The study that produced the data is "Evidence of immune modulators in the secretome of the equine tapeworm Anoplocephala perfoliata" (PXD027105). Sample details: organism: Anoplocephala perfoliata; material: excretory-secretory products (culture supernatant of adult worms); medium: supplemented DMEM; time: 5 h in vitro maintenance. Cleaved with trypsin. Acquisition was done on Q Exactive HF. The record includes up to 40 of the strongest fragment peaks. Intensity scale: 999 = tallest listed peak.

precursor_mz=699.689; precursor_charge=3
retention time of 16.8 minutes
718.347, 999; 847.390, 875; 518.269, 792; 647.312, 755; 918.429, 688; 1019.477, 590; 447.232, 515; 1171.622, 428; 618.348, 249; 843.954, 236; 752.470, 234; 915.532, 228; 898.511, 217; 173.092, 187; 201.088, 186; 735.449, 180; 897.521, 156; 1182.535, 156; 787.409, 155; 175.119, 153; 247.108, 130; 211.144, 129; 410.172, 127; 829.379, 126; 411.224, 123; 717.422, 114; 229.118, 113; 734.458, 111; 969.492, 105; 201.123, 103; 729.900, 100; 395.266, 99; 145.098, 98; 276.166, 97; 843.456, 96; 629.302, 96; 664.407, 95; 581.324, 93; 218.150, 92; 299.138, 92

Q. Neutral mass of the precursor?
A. By the relation M = (m/z − 1.00728) × 3, M is 2096.045 Da.

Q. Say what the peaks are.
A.
718.35,y7
847.39,y8
518.27,y5
647.31,y6
918.43,y9
1019.48,y10
447.23,y4
752.47,b7
915.53,b8
898.51,b8-NH3
173.09,int. TA
201.09,int. AE
897.52,b8-H2O
1182.54,y11
175.12,y1
211.14,int. PL
829.38,y8-H2O
734.46,b7-H2O
395.27,int. PLIA
145.10,int. TA-CO
276.17,y2
629.30,y6-H2O
664.41,b6-NH3
581.32,b10-H2O^2+

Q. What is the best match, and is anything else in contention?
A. QTKPLIAYYTAEAEAGNTR
Reliability: 0.99
Alternative assignments: none